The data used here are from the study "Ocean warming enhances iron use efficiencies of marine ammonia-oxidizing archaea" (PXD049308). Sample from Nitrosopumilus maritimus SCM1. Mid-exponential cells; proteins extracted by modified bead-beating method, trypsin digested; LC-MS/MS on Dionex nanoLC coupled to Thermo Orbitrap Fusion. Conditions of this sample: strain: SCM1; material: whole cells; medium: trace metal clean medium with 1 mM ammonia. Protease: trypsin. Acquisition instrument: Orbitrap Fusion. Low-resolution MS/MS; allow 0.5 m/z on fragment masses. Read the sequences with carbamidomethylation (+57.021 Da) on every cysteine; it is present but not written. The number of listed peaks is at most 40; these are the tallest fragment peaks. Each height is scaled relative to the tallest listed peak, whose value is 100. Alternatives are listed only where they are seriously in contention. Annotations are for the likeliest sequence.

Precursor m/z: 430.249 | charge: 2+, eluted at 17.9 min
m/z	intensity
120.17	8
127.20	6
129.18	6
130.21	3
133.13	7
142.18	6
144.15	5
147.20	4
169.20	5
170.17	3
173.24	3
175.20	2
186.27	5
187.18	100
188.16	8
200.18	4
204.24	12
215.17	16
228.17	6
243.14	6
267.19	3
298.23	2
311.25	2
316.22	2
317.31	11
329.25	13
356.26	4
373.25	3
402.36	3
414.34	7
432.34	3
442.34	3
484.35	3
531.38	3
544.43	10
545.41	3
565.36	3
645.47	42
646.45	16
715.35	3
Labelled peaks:
129.18  y1-H2O
147.20  y1
186.27  y2-H2O
187.18  a2
204.24  y2
215.17  b2
298.23  b3-H2O
316.22  b3
317.31  y3
414.34  y4-NH3
544.43  y5
545.41  y5 M+1
645.47  y6
646.45  y6 M+1
Leading candidate: DVTLNLGK - 99%
Formula: C37H66N10O13
Intensity explained: 67%
Backbone bonds with an ion: 5 of 7
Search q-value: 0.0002
From protein: DNA topoisomerase 1 (Nmar_1322, A9A2H9)
Organism: Nitrosopumilus maritimus
Residues the ladder does not order: D1-V2, L4-N5